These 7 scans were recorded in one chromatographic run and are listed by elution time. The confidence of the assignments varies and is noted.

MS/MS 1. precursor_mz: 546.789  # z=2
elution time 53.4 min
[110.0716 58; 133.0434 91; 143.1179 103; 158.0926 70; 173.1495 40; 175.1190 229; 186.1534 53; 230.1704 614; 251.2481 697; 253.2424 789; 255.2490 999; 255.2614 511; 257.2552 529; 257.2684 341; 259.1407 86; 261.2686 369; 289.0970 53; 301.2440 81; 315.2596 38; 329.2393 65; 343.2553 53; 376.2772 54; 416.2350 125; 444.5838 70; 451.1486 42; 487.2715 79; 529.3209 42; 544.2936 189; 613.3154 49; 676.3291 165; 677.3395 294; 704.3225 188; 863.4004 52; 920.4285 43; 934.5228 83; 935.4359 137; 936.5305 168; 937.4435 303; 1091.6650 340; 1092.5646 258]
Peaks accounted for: 133.0434 C(cam) immonium, 158.0926 y1-NH3, 175.1190 y1, 230.1704 tag ion, 259.1407 y2-NH3, 416.2350 b2, 487.2715 b3, 544.2936 b4, 676.3291 a5, 677.3395 y6, 704.3225 b5, 1092.5646 p
Interpretation: (+229.16)-ADAGC(+57.02)ITR (confidence 85%)
Modified residues: a TMT 6/10/11-plex tag on the N-terminus and carbamidomethylation on C5 | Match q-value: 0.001 | Order taken from the database: A1-D2, I6-T7

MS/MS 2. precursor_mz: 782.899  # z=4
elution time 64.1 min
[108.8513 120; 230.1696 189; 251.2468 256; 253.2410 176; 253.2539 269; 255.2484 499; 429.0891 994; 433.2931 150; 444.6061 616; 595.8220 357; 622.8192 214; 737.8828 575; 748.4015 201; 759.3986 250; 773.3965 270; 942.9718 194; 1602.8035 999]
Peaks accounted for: 230.1696 tag ion, 433.2931 y2, 595.8220 b8^2+, 622.8192 y10^2+, 737.8828 b11^2+, 748.4015 y5, 773.3965 b12^2+, 942.9718 b16^2+, 1602.8035 b13
Interpretation: (+229.16)-GDTGSK(+229.16)GEP(+15.99)GNAGPQGPP(+15.99)GTQGEEGK(+229.16) (confidence 35%)

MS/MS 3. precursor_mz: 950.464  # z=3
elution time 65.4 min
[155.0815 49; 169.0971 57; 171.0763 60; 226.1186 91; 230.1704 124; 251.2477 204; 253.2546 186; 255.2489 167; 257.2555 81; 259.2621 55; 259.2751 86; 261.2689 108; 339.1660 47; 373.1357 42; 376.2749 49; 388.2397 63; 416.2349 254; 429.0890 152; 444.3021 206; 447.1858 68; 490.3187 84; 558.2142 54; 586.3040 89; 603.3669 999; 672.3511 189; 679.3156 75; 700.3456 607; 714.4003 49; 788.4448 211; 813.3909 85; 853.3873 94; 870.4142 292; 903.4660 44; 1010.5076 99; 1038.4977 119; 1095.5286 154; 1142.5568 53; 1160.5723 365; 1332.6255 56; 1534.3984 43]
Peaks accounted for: 155.0815 int GP, 169.0971 int PA, 171.0763 int P(+15.99)G, 226.1186 int GPA, 230.1704 tag ion, 339.1660 int P(+15.99)GPA, 373.1357 int P(+15.99)GSD, 376.2749 y1, 388.2397 a2, 416.2349 b2, 490.3187 y3, 558.2142 int P(+15.99)GSDGQ, 586.3040 b4, 603.3669 y4, 672.3511 a5, 700.3456 b5, 714.4003 y5-NH3, 788.4448 y6, 813.3909 b6, 853.3873 b7-NH3, 870.4142 b7, 903.4660 y7, 1010.5076 a9, 1038.4977 b9, 1095.5286 b10, 1142.5568 y10-H2O, 1160.5723 y10, 1332.6255 b13-H2O
Interpretation: (+229.16)-GEP(+15.99)GNP(+15.99)GPAGPTGPAGNP(+15.99)GSDGQP(+15.99)GGK(+229.16) (confidence 40%)

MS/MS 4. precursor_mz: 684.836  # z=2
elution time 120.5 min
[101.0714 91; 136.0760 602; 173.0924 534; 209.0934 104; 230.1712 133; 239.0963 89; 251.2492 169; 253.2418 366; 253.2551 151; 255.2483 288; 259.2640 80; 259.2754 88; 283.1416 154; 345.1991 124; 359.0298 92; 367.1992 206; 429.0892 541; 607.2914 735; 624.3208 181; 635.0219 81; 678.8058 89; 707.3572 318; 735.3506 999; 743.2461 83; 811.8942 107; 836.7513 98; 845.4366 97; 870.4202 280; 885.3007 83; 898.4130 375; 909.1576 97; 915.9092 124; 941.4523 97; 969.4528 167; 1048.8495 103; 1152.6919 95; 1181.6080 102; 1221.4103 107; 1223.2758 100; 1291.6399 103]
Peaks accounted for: 101.0714 Q immonium, 136.0760 Y immonium, 173.0924 y2, 230.1712 tag ion, 283.1416 y3-H2O, 345.1991 b1, 607.2914 b3, 707.3572 a4, 735.3506 b4, 870.4202 a5, 898.4130 b5, 941.4523 a6, 969.4528 b6
Interpretation: (+229.16)-DFDQYAVQPG (confidence 99%)
Modified residues: a TMT 6/10/11-plex tag on the N-terminus | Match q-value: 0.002 | Order taken from the database: F2-D3, V7-Q8, P9-G10

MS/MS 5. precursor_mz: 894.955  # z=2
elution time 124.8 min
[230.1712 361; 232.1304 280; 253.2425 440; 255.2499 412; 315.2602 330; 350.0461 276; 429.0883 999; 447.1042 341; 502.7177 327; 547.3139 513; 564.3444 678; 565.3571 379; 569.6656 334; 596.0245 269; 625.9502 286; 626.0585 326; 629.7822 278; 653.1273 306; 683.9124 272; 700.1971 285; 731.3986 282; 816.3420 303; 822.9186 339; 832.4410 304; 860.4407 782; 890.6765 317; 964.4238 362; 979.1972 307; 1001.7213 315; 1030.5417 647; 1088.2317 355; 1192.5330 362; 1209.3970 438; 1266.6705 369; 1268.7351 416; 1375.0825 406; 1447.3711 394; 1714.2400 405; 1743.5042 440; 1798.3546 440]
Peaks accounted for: 230.1712 tag ion, 232.1304 y2, 315.2602 a1, 731.3986 b4, 832.4410 a5, 860.4407 b5, 1030.5417 b7
Interpretation: (+229.16)-IVC(+57.02)EELGSPANSAVN (confidence 65%)

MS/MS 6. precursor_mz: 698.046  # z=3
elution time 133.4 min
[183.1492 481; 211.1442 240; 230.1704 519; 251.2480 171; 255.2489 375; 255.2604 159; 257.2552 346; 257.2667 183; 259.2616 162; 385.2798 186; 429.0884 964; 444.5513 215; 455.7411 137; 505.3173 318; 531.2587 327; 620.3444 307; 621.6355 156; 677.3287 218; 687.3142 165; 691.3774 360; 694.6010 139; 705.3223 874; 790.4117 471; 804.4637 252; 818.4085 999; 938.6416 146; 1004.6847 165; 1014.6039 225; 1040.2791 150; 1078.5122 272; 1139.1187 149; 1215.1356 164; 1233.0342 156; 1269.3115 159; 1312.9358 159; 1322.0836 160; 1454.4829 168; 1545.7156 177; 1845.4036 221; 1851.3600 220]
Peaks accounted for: 230.1704 tag ion, 505.3173 y2, 531.2587 b3, 620.3444 y3, 677.3287 a5, 687.3142 b5-H2O, 691.3774 y4, 705.3223 b5, 790.4117 a6, 804.4637 y5, 818.4085 b6, 1014.6039 y7, 1078.5122 b8
Interpretation: (+229.16)-EGDSSLPYPIIADEK(+229.16) (confidence 99%)
Modified residues: a TMT 6/10/11-plex tag on the N-terminus and a TMT 6/10/11-plex tag on K15 | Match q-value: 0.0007 | Order taken from the database: E1-D3, P7-Y8, P9-I10, E14-K15

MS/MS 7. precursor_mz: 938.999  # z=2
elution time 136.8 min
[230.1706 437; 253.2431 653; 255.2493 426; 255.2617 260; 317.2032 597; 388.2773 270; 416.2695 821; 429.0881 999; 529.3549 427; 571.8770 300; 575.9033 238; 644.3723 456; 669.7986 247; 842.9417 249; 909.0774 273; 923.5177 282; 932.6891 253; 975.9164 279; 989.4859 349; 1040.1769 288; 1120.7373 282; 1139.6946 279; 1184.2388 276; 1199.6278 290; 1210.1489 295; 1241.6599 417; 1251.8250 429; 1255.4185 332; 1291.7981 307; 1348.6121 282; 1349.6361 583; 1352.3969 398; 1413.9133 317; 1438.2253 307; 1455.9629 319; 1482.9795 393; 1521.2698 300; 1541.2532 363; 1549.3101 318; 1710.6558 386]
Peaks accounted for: 230.1706 tag ion, 317.2032 b1, 388.2773 a2, 416.2695 b2, 529.3549 b3, 644.3723 y5, 989.4859 y8
Interpretation: (+229.16)-SVLPFDTEDEVIQR (confidence 70%)

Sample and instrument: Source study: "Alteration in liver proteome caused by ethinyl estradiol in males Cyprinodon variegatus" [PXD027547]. Species sampled: Cyprinodon variegatus. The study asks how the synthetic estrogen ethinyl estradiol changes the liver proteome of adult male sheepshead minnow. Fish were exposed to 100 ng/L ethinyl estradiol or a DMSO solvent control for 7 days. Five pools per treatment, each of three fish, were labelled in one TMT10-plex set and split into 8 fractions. Experimental condition: run type: fraction series; material: liver; sex: male; TMT mix: 5 ethinyl estradiol 100 ng/L pools and 5 solvent control (DMSO) pools; time: 7 days exposure. The proteins had been digested by trypsin. The mass spectrometer was LTQ Orbitrap Elite.